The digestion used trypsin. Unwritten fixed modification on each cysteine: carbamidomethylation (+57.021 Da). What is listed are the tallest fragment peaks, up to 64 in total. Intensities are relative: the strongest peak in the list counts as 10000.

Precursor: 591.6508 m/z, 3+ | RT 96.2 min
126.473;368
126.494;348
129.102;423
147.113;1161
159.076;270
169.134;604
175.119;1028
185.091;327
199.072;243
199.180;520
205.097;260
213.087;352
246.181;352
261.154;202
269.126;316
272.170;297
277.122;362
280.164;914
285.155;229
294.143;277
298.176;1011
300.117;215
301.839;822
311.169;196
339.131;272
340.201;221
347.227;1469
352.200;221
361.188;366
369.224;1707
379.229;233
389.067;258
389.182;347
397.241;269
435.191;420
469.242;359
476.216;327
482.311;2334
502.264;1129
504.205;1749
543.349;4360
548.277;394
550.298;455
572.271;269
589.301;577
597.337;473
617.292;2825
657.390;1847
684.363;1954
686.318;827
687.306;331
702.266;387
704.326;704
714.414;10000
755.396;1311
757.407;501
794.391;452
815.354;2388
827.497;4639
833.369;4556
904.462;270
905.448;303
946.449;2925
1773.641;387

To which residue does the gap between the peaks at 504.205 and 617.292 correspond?
The two peaks differ by 113.087; this matches leucine or isoleucine (L/I), residue mass 113.084.

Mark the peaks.
147.113 = y1 | 246.181 = y2 | 347.227 = y3 | 543.349 = y5 | 657.390 = y6 | 714.414 = y7 | 827.497 = y8 | 213.087 = b2 | 300.117 = b3 | 504.205 = b5 | 617.292 = b6 | 704.326 = b7 | 833.369 = b8 | 946.449 = b9 | 129.102 = y1-H2O | 339.131 = b4-H2O | 686.318 = b7-H2O | 815.354 = b8-H2O | 185.091 = a2 | 476.216 = a5 | 589.301 = a6 | 205.097 = internal GF | 269.126 = internal GNP | 280.164 = internal PVT-H2O | 285.155 = internal IGN | 298.176 = internal PVT | 311.169 = internal NPV | 389.182 = internal PSGF | 397.241 = internal PVTV | 502.264 = internal PSGFL

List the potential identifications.
DPSGFLSEIIGNPVTVK
Confidence: confident, 99%